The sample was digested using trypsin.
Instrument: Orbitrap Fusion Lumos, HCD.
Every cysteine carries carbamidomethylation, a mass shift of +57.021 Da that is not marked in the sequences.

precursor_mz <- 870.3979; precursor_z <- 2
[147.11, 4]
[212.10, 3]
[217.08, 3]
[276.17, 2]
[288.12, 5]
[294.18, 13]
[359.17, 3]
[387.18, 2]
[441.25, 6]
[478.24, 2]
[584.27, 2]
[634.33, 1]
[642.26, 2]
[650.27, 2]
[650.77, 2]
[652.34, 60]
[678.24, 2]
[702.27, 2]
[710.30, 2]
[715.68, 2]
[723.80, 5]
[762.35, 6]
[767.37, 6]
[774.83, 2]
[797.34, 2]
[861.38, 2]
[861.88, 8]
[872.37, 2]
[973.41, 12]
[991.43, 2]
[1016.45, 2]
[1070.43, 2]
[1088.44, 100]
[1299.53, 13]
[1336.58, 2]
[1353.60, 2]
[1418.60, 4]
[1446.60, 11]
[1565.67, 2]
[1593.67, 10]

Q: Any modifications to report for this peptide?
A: No, there is none to report.

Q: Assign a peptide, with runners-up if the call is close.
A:
- SEAVADREDDPNFFK (99%)

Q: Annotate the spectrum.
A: 147.11 is y1, 212.10 is internal-PN, 217.08 is b2, 276.17 is y2-H2O, 288.12 is b3, 294.18 is y2, 359.17 is internal-PNF, 387.18 is b4, 441.25 is y3, 584.27 is y9^2, 650.27 is b12^2, 650.77 is b12^2 M+1, 652.34 is y5, 723.80 is b13^2, 762.35 is y13^2, 767.37 is y6, 797.34 is b14^2, 861.38 is p-H2O^2, 861.88 is p-NH3^2, 973.41 is b9, 1070.43 is b10-H2O, 1088.44 is b10, 1299.53 is b12, 1336.58 is y11-NH3, 1353.60 is y11, 1418.60 is a13, 1446.60 is b13, 1565.67 is a14, 1593.67 is b14

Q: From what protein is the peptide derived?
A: Glutamate dehydrogenase 1, mitochondrial (GLUD1, P00367), residues 54 to 68.

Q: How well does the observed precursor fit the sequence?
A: Calculation gives m/z 870.3972, hence an error of +0.8 ppm.

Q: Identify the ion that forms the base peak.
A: m/z 1088.44 is due to b10, that is, the first 10 residues (SEAVADREDD), charge 1+.

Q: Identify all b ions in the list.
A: b2, b3, b4, b9, b10, b12, b13 and b14.